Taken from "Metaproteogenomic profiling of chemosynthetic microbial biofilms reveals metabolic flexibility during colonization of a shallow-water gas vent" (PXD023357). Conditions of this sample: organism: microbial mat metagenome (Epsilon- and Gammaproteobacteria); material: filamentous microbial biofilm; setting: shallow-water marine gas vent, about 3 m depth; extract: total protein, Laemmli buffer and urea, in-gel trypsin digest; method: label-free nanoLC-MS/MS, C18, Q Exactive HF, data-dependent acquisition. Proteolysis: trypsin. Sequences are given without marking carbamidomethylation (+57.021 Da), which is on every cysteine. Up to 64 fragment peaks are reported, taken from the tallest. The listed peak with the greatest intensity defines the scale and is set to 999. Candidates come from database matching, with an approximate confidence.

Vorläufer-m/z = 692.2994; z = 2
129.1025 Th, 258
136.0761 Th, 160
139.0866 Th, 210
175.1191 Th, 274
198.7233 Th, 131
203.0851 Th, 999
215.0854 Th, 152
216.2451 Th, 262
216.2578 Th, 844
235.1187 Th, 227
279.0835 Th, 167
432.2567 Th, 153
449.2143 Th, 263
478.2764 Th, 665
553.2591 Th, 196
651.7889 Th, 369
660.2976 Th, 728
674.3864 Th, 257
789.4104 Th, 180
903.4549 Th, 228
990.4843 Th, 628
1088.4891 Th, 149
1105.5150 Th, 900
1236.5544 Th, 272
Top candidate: M[Oxidation]MDSNDLEKER [70%]; alternatively MM[Oxidation]DSNDLEKER [25%]
Neutral mass: 1382.584 Da
Identified fragments for the first candidate:
y1	175.1191
b2-CH4SO	215.0854
b2	279.0835
y3	432.2567
y9++	553.2591
p-CH4SO++	660.2976
y5	674.3864
y6	789.4104
y7	903.4549
y8	990.4843
y9-NH3	1088.4891
y9	1105.5150
y10	1236.5544